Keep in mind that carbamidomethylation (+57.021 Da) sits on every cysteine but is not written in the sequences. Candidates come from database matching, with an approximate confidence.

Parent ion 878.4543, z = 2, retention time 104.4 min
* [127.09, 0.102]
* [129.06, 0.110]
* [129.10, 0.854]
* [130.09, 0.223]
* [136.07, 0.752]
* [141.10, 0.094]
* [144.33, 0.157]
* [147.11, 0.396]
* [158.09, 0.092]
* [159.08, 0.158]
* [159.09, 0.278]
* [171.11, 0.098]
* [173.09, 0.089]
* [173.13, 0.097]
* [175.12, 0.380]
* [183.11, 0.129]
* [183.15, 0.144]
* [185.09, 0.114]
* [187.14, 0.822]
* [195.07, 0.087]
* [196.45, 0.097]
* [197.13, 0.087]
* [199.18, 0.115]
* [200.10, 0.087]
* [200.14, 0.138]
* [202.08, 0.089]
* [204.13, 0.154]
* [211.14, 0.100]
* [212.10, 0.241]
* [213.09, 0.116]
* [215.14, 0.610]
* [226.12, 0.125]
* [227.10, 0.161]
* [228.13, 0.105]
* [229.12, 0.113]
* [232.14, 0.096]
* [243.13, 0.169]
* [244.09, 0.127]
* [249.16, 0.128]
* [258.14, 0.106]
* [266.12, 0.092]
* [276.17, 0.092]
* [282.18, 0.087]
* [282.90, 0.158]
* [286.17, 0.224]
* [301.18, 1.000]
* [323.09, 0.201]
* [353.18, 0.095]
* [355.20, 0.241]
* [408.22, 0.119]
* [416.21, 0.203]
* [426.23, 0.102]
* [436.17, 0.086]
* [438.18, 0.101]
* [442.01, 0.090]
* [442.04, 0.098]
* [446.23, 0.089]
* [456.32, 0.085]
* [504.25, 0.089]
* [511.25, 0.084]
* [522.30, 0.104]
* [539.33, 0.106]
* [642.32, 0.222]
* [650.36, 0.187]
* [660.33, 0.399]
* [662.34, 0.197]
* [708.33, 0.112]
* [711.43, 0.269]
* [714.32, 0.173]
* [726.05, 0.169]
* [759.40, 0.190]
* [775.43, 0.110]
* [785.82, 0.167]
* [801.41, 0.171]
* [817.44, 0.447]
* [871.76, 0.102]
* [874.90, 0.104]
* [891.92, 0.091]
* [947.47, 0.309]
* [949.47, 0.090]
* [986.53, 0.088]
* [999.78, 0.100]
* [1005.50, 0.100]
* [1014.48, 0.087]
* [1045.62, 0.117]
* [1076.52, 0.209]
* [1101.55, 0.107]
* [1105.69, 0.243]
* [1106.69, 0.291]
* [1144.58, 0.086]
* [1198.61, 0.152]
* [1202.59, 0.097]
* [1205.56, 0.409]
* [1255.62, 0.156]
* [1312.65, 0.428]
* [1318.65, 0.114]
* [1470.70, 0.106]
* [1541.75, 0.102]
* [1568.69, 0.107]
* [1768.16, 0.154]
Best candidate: TLASAGGPDNLVMLDPGK [99%]
PTMs: none | Chemical formula: C75H126N20O26S | Monoisotopic mass: 1754.8873 Da | Precursor error: +3.8 ppm | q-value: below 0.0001 | Neutral mass: 1754.894 Da
Peak identities: {"129.10": "y1-18", "130.09": "y1-17", "147.11": "y1", "187.14": "a2", "197.13": "b2-18", "204.13": "y2", "212.10": "GGP internal", "215.14": "b2", "286.17": "b3", "301.18": "y3", "355.20": "b4-18", "416.21": "y4", "426.23": "b5-18", "642.32": "y6-18", "660.33": "y6", "759.40": "y7", "986.53": "y9", "1101.55": "y10", "1198.61": "y11", "1255.62": "y12", "1312.65": "y13", "1541.75": "y16"}

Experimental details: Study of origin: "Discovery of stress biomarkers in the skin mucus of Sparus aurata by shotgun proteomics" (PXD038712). Material from Sparus aurata was analysed. Sample conditions: material: skin mucus; treatment: hypoxia. Peptides were generated by digestion with trypsin. Instrument for these spectra: Q Exactive.